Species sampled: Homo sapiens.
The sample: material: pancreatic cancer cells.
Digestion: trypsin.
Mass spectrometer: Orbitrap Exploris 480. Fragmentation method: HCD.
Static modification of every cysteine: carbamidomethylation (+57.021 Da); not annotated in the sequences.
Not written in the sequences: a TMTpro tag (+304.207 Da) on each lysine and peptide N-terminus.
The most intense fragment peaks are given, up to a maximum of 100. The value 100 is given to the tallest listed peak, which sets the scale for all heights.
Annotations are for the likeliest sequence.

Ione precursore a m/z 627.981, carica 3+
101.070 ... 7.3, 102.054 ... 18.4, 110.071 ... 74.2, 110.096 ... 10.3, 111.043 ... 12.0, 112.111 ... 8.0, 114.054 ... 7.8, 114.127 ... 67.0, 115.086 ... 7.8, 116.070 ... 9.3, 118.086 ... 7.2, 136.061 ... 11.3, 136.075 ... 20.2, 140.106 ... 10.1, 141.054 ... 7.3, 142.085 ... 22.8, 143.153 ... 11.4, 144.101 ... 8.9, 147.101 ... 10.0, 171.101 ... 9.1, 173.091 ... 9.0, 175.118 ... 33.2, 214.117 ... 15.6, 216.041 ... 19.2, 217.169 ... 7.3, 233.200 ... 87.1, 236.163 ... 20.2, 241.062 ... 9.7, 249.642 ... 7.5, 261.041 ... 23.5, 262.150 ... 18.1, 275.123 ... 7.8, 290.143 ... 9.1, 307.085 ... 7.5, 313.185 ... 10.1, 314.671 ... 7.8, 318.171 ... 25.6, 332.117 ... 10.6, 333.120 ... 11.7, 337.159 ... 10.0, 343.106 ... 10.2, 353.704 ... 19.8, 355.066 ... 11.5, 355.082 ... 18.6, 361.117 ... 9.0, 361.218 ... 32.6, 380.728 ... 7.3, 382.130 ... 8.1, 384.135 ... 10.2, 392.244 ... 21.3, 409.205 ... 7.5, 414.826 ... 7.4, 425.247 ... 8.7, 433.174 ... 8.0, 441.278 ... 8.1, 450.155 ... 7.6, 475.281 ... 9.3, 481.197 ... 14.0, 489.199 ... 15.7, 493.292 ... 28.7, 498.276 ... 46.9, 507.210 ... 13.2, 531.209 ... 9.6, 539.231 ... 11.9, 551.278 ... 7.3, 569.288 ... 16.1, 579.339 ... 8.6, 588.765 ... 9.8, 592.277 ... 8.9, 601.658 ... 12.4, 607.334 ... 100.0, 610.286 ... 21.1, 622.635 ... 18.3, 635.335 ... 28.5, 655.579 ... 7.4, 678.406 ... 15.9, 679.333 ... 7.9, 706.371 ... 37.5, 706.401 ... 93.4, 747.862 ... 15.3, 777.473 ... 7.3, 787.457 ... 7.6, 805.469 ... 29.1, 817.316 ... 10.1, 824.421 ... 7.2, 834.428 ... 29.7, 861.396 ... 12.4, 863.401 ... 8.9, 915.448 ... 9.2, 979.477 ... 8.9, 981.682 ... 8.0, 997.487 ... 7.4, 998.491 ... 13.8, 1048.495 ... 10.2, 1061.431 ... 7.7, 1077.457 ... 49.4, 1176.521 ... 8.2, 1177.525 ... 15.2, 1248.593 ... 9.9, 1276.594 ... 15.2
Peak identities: 175.12 y1 +R | 262.15 y2 +S | 361.22 y3 +V | 498.28 y4 +H | 249.64 y4++ | 635.34 y5 +H | 318.17 y5++ | 706.37 y6 +A | 834.43 y7 +Q | 1077.46 y8 +Y(ph) | 539.23 y8++ | 1176.52 y9 +V | 588.77 y9++ | 392.24 b1 +S | 493.29 b2 +T | 607.33 b3 +N | 706.40 b4 +V | 805.47 b5 +V | 1048.50 b6 +Y(ph) | 409.21 y7-NH3++ | 475.28 b2-H2O | 787.46 b5-H2O | 579.34 a3 | 678.41 a4 | 777.47 a5 | 214.12 int NV | 275.12 int HH | 313.19 int NVV | 337.16 int QAH | 343.11 int VY(ph) | 101.07 imm(Q) | 110.07 imm(H) | 136.08 imm(Y) | 216.04 imm(Y(ph))
ID: STNVVY(ph)QAHHVSR, 99%
Mods: phosphorylation on Y6; Molecular formula: C72[13C]7H126N23[15N]2O26P; Intensity explained: 50%; Source protein: Bifunctional 3'-phosphoadenosine 5'-phosphosulfate synthase 2 (PAPSS2, O95340); Protein's organism: Homo sapiens; Observed mass: 1880.921 Da